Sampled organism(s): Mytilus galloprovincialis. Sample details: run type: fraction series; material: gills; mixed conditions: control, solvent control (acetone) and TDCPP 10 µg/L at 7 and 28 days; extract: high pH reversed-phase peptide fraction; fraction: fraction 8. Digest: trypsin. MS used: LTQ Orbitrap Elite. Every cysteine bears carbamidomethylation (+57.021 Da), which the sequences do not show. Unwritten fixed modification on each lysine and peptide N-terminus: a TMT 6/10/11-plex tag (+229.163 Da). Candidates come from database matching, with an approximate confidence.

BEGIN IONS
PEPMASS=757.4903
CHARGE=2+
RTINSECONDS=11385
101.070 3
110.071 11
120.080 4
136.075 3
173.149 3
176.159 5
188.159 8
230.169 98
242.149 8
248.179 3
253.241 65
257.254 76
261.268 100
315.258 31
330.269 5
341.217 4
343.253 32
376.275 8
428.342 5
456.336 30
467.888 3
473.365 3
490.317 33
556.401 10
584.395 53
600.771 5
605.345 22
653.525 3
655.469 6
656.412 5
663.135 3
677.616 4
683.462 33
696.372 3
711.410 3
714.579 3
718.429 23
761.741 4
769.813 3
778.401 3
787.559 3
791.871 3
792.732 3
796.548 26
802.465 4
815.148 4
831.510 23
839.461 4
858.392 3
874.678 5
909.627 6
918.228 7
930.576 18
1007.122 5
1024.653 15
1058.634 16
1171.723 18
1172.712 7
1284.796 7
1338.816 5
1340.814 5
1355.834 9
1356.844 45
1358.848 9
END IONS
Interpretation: ILQVLLDNK, high, 99%
Formula: C64[13C]8H126N14[15N]2O18; Monoisotopic mass: 1512.9645 Da; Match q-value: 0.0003; Source protein: Poly [ADP-ribose] polymerase (MGAL_10B083871, A0A8B6CDI4); Residues: 537-545; Precursor neutral mass: 1512.966 Da
Peak labels: y1 = 376.275; y2 = 490.317; y3 = 605.345; y4 = 718.429; y5 = 831.510; y6 = 930.576; y7 = 1058.634; y8 = 1171.723; b1 = 343.253; b2 = 456.336; b3 = 584.395; b4 = 683.462; b5 = 796.548; b6 = 909.627; b7 = 1024.653; a1 = 315.258; a2 = 428.342; a3 = 556.401; a4 = 655.469; LQ internal = 242.149; LQV internal = 341.217; immonium Q = 101.070; cleaved tag = 230.169